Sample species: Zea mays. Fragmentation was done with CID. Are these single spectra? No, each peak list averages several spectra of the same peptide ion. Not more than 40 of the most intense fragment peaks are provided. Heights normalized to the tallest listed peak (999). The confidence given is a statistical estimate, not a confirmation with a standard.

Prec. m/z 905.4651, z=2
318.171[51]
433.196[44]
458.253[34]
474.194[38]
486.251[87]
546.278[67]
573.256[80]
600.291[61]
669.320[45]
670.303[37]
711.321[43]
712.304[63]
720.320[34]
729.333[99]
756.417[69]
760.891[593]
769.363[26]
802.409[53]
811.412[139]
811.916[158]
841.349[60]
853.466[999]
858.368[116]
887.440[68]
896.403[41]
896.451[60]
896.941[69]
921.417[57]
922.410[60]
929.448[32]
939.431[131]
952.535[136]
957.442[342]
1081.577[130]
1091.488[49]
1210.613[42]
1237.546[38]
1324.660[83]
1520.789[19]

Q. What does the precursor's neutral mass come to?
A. 1808.916 Da. Working: subtract the proton mass 1.00728 from the m/z, then multiply by 2.

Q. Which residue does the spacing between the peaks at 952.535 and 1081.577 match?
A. Gap of 129.042 observed, consistent with residue mass 129.043 for glutamate (E).

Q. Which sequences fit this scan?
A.
1. STTPVNEEVPPLLDGGGK 0.99

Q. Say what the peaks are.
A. 318.17 y4, 433.20 y5, 546.28 y6, 756.42 y8, 853.47 y9, 952.54 y10, 1081.58 y11, 1210.61 y12, 1324.66 y13, 1520.79 y15, 760.89 y15 2+, 811.41 y16 2+, 486.25 b5, 600.29 b6, 729.33 b7, 858.37 b8, 957.44 b9, 802.41 y16-H2O 2+, 711.32 b7-H2O, 712.30 b7-NH3, 841.35 b8-NH3, 939.43 b9-H2O, 458.25 a5, 929.45 a9, 896.45 p-H2O 2+, 896.94 p-NH3 2+, 811.92 y16 2+ iso1